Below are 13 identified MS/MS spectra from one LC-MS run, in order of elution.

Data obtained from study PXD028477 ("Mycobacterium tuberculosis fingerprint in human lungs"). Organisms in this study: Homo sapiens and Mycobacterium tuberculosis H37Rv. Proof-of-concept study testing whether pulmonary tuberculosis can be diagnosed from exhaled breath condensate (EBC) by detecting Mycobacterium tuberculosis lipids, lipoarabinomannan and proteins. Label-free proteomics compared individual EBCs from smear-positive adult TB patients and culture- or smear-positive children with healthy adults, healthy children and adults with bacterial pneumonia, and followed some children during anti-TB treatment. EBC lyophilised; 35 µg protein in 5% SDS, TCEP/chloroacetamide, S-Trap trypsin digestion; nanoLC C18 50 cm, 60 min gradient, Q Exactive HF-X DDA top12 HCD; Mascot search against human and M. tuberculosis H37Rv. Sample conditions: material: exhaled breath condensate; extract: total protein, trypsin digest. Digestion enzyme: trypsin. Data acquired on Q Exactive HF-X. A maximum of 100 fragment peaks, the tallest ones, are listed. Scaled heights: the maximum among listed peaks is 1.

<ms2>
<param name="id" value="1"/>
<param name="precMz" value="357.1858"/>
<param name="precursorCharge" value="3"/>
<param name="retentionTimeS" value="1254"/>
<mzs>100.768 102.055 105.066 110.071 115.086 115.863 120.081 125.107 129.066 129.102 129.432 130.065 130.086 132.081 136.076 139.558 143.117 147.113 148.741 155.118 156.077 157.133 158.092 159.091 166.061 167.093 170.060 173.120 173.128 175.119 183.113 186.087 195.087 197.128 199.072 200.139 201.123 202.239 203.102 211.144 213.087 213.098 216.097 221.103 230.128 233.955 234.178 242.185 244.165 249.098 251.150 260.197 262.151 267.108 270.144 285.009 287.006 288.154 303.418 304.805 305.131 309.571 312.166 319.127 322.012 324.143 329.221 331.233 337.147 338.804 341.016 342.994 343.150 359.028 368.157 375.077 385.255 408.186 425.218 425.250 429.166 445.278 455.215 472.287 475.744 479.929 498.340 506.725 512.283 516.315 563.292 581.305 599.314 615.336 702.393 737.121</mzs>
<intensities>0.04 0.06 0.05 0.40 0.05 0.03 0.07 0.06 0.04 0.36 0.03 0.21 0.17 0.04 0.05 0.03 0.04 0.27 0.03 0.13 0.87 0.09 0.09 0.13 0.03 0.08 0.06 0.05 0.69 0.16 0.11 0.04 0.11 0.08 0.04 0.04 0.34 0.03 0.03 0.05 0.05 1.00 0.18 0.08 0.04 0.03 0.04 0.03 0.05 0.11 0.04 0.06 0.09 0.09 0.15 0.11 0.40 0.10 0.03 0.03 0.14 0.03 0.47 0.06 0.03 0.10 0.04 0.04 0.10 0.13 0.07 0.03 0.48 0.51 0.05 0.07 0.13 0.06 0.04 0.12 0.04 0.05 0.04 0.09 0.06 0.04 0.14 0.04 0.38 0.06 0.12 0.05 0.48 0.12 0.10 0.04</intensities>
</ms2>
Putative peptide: TEHWANALK
ID confidence: strong
Other possibilities: n/a
Annotation: 147.113 [y1]; 260.197 [y2]; 331.233 [y3]; 445.278 [y4]; 516.315 [y5]; 702.393 [y6]; 368.157 [b3]; 129.102 [y1-H2O]; 130.086 [y1-NH3]; 242.185 [y2-H2O]; 475.744 [y8-H2O^2+]; 213.087 [b2-H2O]; 203.102 [a2]; 102.055 [Imm-E]; 110.071 [Imm-H]; 159.091 [Imm-W]

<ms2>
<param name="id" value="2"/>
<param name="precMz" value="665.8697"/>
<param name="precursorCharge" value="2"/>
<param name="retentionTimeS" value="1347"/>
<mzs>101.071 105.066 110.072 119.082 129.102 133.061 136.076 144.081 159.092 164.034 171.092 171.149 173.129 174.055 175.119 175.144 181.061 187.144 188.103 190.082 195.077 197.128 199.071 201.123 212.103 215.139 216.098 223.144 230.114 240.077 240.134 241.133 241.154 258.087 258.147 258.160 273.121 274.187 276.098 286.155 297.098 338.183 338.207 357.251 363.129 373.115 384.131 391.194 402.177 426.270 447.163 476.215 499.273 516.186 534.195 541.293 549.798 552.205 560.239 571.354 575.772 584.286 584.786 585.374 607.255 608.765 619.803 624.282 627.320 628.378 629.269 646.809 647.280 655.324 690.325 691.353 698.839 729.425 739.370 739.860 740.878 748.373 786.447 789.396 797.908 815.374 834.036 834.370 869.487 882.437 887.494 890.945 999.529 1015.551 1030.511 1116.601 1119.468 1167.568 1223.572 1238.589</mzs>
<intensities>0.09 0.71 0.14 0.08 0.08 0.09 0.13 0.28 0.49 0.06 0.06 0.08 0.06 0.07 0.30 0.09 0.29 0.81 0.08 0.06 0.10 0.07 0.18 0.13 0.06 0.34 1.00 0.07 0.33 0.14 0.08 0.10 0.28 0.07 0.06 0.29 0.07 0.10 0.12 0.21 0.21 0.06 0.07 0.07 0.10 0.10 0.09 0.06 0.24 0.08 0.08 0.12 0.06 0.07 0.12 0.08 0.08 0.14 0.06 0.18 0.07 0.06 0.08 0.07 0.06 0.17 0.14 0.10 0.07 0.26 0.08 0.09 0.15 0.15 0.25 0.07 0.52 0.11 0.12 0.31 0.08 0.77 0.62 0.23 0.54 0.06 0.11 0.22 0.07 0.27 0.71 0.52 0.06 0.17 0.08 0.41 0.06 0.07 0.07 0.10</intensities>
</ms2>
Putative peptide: TITQTGTGPTVVR
ID confidence: very strong
Other possibilities: n/a
Annotation: 175.119 [y1]; 274.187 [y2]; 571.354 [y5]; 628.378 [y6]; 729.425 [y7]; 786.447 [y8]; 887.494 [y9]; 1015.551 [y10]; 1116.601 [y11]; 215.139 [b2]; 869.487 [y9-H2O]; 499.273 [y10-H2O^2+]; 549.798 [y11-H2O^2+]; 197.128 [b2-H2O]; 187.144 [a2]; 216.098 [int GTG]; 101.071 [Imm-Q]

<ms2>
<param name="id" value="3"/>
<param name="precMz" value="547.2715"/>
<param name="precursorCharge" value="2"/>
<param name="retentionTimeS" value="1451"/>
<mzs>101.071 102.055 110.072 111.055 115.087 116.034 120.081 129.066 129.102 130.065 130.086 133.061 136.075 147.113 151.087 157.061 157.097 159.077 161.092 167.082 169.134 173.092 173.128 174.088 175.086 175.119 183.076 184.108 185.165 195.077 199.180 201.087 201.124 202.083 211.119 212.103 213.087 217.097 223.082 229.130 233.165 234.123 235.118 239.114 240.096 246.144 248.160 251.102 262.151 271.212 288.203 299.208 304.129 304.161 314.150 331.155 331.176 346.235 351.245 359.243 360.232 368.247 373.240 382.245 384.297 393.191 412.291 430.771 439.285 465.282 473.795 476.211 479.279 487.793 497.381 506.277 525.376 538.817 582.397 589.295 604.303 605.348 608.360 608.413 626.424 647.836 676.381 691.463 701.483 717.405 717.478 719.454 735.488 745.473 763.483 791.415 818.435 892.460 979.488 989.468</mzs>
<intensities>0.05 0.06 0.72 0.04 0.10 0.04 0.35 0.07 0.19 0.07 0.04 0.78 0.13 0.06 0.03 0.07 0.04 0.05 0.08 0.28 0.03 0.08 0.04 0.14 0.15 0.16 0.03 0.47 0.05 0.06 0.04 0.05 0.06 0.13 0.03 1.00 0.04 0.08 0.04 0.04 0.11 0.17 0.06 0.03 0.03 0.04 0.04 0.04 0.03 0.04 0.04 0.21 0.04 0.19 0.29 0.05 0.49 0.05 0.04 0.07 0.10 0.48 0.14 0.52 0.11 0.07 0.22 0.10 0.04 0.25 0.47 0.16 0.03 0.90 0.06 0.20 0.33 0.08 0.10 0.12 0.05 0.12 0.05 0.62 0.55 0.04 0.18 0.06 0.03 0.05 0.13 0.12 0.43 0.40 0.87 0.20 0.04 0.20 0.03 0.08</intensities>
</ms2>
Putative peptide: NSTDAVLMSR
ID confidence: strong
Other possibilities: n/a
Annotation: 175.119 [y1]; 262.151 [y2]; 393.191 [y3]; 506.277 [y4]; 605.348 [y5]; 676.381 [y6]; 791.415 [y7]; 892.460 [y8]; 979.488 [y9]; 202.083 [b2]; 174.088 [a2]

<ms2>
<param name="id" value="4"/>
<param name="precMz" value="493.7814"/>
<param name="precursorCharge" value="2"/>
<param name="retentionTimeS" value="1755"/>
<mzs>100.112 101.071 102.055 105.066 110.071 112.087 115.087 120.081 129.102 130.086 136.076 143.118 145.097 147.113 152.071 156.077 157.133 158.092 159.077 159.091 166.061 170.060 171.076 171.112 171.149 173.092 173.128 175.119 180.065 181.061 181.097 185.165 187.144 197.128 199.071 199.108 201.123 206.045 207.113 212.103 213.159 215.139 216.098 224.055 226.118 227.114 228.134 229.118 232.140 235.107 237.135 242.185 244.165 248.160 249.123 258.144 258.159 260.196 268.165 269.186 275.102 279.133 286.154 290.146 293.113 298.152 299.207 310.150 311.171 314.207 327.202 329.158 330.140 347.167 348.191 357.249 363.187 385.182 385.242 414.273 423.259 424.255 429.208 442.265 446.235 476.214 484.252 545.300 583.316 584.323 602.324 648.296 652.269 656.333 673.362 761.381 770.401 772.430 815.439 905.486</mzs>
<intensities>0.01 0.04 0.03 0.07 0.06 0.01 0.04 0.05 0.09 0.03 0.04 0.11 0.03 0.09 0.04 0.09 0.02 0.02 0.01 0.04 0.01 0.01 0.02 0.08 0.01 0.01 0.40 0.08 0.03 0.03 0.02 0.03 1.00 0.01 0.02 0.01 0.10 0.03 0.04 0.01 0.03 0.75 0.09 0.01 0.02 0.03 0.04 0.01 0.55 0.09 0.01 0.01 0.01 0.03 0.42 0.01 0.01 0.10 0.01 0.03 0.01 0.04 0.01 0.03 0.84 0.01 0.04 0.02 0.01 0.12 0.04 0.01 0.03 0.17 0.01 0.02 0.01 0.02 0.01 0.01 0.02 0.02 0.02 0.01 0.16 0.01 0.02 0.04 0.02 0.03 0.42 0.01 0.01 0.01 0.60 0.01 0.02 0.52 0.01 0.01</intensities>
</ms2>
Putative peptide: TLVAGVVDGR
ID confidence: strong
Other possibilities: n/a
Annotation: 175.119 [y1]; 232.140 [y2]; 347.167 [y3]; 446.235 [y4]; 545.300 [y5]; 602.324 [y6]; 673.362 [y7]; 772.430 [y8]; 215.139 [b2]; 314.207 [b3]; 385.242 [b4]; 442.265 [b5]; 158.092 [y1-NH3]; 329.158 [y3-H2O]; 330.140 [y3-NH3]; 429.208 [y4-NH3]; 656.333 [y7-NH3]; 197.128 [b2-H2O]; 424.255 [b5-H2O]; 187.144 [a2]; 357.249 [a4]; 414.273 [a5]; 143.118 [int VA-CO]; 171.112 [int VA]; 185.165 [int LV-CO]; 213.159 [int LV]; 228.134 [int VAG]; 327.202 [int VAGV]; 112.087 [Imm-R-NH3]

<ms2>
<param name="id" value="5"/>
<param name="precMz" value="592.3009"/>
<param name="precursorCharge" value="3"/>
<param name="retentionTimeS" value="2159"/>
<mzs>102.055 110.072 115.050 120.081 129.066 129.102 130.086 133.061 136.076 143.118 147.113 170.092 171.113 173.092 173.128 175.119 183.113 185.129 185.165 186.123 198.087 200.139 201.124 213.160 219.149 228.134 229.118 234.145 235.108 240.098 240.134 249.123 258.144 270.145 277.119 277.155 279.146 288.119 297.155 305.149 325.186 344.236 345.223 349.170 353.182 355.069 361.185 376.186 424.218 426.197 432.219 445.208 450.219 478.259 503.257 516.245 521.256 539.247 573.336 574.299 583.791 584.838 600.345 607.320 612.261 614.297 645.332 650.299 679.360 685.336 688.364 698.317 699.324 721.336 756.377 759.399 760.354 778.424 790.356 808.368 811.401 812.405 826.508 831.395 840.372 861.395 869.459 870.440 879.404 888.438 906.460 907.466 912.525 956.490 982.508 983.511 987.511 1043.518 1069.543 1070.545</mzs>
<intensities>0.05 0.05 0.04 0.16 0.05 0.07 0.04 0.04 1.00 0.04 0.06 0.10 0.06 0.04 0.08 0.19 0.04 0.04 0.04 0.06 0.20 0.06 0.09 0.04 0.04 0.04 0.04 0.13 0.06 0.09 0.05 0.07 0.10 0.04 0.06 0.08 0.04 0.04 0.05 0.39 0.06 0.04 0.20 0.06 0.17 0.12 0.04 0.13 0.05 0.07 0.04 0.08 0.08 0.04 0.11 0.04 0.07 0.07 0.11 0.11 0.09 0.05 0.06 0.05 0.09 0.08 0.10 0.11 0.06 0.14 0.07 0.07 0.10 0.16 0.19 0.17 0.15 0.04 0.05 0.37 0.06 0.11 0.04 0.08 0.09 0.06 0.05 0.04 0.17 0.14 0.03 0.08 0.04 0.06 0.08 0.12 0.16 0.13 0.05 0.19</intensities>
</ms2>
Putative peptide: GGGGSFVGISSIAASNTHR
ID confidence: strong
Other possibilities: n/a
Annotation: 175.119 [y1]; 614.297 [y5]; 685.336 [y6]; 756.377 [y7]; 869.459 [y8]; 956.490 [y9]; 1043.518 [y10]; 607.320 [y12^2+]; 115.050 [b2]; 110.072 [Imm-H]; 120.081 [Imm-F]

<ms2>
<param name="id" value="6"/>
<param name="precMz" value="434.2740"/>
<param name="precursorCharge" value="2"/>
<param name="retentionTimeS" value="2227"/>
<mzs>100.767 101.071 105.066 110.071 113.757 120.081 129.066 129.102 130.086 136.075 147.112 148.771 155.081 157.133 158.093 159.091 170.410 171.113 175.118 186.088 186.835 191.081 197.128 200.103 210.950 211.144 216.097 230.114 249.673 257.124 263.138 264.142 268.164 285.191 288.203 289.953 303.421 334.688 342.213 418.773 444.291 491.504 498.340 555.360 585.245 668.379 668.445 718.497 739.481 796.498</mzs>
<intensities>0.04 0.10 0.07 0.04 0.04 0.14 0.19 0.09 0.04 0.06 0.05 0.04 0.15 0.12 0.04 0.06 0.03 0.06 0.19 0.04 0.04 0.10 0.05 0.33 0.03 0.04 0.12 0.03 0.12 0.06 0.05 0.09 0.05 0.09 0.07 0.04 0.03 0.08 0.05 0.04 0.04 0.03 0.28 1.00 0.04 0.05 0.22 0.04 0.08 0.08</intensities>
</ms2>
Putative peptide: AGALGPLIR
ID confidence: very strong
Other possibilities: n/a
Annotation: 175.118 [y1]; 288.203 [y2]; 498.340 [y4]; 249.673 [y4^2+]; 555.360 [y5]; 668.445 [y6]; 739.481 [y7]; 796.498 [y8]; 129.066 [b2]; 200.103 [b3]; 158.093 [y1-NH3]; 101.071 [a2]; 155.081 [int GP]; 171.113 [int LG]; 211.144 [int PL]; 268.164 [int LGP]

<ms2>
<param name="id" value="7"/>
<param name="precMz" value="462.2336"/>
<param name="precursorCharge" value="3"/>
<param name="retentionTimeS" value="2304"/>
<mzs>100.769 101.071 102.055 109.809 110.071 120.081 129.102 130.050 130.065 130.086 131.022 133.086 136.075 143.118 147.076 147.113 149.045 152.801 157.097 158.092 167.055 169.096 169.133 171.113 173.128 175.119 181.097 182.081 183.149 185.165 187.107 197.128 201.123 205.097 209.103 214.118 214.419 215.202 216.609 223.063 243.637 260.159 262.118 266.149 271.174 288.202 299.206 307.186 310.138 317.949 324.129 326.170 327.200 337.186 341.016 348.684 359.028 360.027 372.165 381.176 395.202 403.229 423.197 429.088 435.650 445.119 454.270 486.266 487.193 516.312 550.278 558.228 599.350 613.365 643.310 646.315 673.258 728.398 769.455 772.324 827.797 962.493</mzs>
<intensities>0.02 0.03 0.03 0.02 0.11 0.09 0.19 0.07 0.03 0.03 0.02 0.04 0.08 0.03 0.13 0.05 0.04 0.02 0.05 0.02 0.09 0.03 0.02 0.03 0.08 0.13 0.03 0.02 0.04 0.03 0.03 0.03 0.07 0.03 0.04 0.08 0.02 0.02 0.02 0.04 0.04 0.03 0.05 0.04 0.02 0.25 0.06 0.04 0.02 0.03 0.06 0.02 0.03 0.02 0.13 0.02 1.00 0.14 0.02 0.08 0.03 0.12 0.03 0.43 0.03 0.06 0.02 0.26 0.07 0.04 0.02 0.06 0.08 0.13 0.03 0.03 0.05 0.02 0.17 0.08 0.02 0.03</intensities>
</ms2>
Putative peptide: VDAHYADPLDLR
ID confidence: very strong
Other possibilities: n/a
Annotation: 175.119 [y1]; 288.202 [y2]; 403.229 [y3]; 516.312 [y4]; 613.365 [y5]; 307.186 [y5^2+]; 728.398 [y6]; 962.493 [y8]; 550.278 [y9^2+]; 643.310 [y11^2+]; 423.197 [b4]; 772.324 [b7]; 158.092 [y1-NH3]; 271.174 [y2-NH3]; 187.107 [a2]; 395.202 [a4]; 324.129 [int DAH]; 326.170 [int DPL]; 372.165 [int AHY]; 487.193 [int DAHY]; 110.071 [Imm-H]; 136.075 [Imm-Y]

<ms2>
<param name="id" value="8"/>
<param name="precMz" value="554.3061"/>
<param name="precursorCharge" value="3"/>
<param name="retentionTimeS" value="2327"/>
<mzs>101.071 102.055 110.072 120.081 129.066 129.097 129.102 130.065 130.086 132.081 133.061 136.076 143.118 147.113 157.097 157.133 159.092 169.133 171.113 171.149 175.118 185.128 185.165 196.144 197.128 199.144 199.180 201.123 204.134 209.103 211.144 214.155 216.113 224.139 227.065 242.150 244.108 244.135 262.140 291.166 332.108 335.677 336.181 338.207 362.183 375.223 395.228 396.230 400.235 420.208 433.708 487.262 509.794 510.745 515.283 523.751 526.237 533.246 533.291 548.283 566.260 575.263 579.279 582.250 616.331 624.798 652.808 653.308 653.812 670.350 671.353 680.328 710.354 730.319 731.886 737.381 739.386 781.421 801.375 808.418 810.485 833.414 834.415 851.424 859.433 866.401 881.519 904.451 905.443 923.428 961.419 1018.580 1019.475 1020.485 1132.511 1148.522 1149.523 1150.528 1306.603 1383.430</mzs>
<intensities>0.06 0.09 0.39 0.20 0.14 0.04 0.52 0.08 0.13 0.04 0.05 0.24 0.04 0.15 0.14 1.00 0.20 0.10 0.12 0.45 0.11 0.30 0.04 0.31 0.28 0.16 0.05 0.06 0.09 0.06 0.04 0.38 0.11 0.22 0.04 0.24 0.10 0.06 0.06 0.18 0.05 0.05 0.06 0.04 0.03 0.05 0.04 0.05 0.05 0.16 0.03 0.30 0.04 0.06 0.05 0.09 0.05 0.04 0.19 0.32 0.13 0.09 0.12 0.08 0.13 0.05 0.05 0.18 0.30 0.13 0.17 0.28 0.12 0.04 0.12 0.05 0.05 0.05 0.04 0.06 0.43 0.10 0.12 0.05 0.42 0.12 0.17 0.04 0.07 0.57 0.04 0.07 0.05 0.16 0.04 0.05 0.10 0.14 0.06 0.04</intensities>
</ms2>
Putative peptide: VVSDEIHAPLIPSGAR
ID confidence: strong
Other possibilities: n/a
Annotation: 175.118 [y1]; 487.262 [y5]; 244.135 [y5^2+]; 810.485 [y8]; 881.519 [y9]; 1018.580 [y10]; 509.794 [y10^2+]; 731.886 [y14^2+]; 781.421 [y15^2+]; 199.144 [b2]; 851.424 [b8]; 833.414 [b8-H2O]; 171.149 [a2]; 102.055 [Imm-E]; 110.072 [Imm-H]
Likely interfering peptide: QIIGVEDAYHIESGK/3 at m/z 553.62, with 147.113 [y1]; 204.134 [y2]; 242.150 [b2]; 291.166 [y3]; 420.208 [y4]; 533.291 [y5]; 670.350 [y6]; 904.451 [y8]; 1019.475 [y9]; 1148.522 [y10]

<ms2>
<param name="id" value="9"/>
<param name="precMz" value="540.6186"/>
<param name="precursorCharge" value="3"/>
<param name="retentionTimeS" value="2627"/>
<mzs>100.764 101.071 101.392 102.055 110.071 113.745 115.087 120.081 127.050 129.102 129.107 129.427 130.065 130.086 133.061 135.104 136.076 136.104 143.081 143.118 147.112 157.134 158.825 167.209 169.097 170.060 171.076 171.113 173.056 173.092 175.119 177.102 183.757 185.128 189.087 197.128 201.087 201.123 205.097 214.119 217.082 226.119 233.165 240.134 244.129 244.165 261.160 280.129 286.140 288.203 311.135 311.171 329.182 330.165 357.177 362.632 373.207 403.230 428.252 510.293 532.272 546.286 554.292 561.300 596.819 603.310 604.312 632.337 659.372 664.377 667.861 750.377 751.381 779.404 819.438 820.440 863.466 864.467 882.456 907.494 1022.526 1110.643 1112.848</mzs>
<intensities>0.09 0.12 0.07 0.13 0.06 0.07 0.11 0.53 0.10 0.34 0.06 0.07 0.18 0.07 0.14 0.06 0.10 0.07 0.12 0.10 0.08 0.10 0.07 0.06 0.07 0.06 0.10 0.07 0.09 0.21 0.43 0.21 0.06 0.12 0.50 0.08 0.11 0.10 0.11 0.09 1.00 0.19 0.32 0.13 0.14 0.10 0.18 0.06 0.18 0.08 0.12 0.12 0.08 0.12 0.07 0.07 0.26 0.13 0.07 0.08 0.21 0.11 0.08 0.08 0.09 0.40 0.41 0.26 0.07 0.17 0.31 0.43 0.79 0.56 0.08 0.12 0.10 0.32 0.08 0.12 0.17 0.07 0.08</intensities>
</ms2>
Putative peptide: GDLAAAVDKDGTAFLR
ID confidence: very strong
Other possibilities: n/a
Annotation: 175.119 [y1]; 288.203 [y2]; 664.377 [y6]; 779.404 [y7]; 907.494 [y8]; 1022.526 [y9]; 561.300 [y10^2+]; 596.819 [y11^2+]; 632.337 [y12^2+]; 667.861 [y13^2+]; 173.056 [b2]; 286.140 [b3]; 357.177 [b4]; 329.182 [a4]; 214.119 [int AAA]; 120.081 [Imm-F]
Likely interfering peptide: SEIFAELDR/2 at m/z 540.27, with 217.082 [b2]; 330.165 [b3]; 403.230 [y3]; 532.272 [y4]; 603.310 [y5]; 750.377 [y6]; 863.466 [y7]

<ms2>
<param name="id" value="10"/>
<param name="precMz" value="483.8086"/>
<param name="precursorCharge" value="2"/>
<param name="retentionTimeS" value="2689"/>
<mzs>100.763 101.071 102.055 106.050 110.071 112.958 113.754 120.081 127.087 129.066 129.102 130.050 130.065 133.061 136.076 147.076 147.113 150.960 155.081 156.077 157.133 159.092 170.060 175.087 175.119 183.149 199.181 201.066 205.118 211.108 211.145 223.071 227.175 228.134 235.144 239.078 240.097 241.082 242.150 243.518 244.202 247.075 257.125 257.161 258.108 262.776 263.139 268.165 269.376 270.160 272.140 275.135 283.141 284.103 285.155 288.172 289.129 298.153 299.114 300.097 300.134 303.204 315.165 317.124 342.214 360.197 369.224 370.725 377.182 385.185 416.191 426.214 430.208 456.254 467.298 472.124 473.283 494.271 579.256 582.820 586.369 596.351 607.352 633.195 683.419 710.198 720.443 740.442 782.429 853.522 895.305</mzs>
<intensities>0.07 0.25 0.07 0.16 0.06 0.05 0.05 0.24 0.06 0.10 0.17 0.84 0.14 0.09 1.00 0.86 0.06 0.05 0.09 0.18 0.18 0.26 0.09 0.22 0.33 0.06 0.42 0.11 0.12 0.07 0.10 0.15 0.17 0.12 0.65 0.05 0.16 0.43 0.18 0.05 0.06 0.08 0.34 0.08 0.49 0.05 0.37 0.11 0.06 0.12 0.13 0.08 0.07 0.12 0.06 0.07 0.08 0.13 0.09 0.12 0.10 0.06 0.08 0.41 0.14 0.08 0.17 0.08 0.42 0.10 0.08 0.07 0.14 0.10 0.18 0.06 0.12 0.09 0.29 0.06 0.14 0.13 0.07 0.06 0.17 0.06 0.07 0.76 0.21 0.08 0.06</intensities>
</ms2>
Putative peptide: LLGPLLQGR
ID confidence: very strong
Other possibilities: n/a
Annotation: 175.119 [y1]; 360.197 [y3]; 473.283 [y4]; 586.369 [y5]; 683.419 [y6]; 342.214 [y6^2+]; 740.442 [y7]; 370.725 [y7^2+]; 853.522 [y8]; 227.175 [b2]; 456.254 [y4-NH3]; 199.181 [a2]; 101.071 [Imm-Q]

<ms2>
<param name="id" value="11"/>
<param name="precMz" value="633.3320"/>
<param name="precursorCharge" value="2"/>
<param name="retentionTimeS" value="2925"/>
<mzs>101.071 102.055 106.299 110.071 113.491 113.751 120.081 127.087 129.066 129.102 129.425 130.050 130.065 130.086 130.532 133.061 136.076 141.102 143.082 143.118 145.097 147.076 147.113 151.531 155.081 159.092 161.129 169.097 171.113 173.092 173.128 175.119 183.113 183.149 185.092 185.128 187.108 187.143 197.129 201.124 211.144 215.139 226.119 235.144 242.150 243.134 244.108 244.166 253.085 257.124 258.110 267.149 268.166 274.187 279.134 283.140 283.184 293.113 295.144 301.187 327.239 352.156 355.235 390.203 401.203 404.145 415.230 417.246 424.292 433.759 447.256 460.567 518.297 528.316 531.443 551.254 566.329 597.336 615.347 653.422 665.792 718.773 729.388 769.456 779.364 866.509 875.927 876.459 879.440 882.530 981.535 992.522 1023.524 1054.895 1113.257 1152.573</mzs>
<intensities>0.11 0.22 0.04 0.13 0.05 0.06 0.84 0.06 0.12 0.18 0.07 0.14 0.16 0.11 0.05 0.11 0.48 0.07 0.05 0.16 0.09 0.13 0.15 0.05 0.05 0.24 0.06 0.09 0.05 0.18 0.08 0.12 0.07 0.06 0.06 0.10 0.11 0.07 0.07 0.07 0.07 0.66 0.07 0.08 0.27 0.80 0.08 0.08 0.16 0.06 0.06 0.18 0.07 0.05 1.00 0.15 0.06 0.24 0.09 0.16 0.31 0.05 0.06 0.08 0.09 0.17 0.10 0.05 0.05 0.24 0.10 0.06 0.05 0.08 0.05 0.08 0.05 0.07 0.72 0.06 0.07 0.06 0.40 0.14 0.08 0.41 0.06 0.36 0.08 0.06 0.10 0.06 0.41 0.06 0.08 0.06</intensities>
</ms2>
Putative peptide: LEFFNPANSVK
ID confidence: very strong
Other possibilities: n/a
Annotation: 147.113 [y1]; 447.256 [y4]; 518.297 [y5]; 615.347 [y6]; 729.388 [y7]; 876.459 [y8]; 1023.524 [y9]; 1152.573 [y10]; 243.134 [b2]; 390.203 [b3]; 129.102 [y1-H2O]; 130.086 [y1-NH3]; 597.336 [y6-H2O]; 215.139 [a2]; 283.140 [int NPA]; 102.055 [Imm-E]; 120.081 [Imm-F]

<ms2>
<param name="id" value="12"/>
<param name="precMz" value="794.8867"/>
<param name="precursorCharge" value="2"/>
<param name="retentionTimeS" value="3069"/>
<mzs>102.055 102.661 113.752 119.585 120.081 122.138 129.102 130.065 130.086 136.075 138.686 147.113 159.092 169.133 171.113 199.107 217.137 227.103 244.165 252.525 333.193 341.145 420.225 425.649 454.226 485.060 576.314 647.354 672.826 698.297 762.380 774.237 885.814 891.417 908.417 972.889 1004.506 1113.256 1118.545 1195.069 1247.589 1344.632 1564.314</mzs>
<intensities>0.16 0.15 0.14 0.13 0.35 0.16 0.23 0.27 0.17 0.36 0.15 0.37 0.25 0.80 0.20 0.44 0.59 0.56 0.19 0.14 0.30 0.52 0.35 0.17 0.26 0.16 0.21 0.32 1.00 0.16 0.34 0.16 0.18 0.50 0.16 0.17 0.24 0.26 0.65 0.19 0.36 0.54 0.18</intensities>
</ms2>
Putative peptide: IMPENLEDAGVSWK
ID confidence: very strong
Other possibilities: n/a
Annotation: 147.113 [y1]; 333.193 [y2]; 420.225 [y3]; 576.314 [y5]; 647.354 [y6]; 762.380 [y7]; 891.417 [y8]; 1004.506 [y9]; 1118.545 [y10]; 1247.589 [y11]; 672.826 [y12^2+]; 129.102 [y1-H2O]; 130.086 [y1-NH3]; 217.137 [a2]; 199.107 [int PE-CO]; 227.103 [int PE]; 341.145 [int PEN]; 698.297 [int PENLED]; 102.055 [Imm-E]; 159.092 [Imm-W]

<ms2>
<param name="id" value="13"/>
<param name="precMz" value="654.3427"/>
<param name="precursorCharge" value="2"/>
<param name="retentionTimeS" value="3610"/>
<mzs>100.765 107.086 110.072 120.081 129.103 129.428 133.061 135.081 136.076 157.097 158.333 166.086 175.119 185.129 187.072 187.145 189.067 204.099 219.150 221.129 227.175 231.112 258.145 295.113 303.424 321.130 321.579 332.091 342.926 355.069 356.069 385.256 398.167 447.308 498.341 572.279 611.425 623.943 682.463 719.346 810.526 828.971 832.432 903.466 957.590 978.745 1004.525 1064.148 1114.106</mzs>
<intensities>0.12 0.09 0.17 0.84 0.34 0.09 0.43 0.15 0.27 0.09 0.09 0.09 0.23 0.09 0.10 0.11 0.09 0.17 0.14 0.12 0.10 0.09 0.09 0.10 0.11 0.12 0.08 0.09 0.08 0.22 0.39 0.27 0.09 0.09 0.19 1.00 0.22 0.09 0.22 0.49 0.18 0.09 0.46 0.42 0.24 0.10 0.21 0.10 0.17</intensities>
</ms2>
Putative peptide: GVFTALFPGGEGR
ID confidence: very strong
Other possibilities: n/a
Annotation: 175.119 [y1]; 572.279 [y6]; 719.346 [y7]; 832.432 [y8]; 903.466 [y9]; 1004.525 [y10]; 157.097 [b2]; 129.103 [a2]; 185.129 [int AL]; 187.072 [int GE]; 398.167 [int PGGEG]; 120.081 [Imm-F]
Likely interfering peptide: DSM[Oxidation]FQAILPLR/2 at m/z 653.85, with 385.256 [y3]; 498.341 [y4]; 611.425 [y5]; 682.463 [y6]; 957.590 [y8]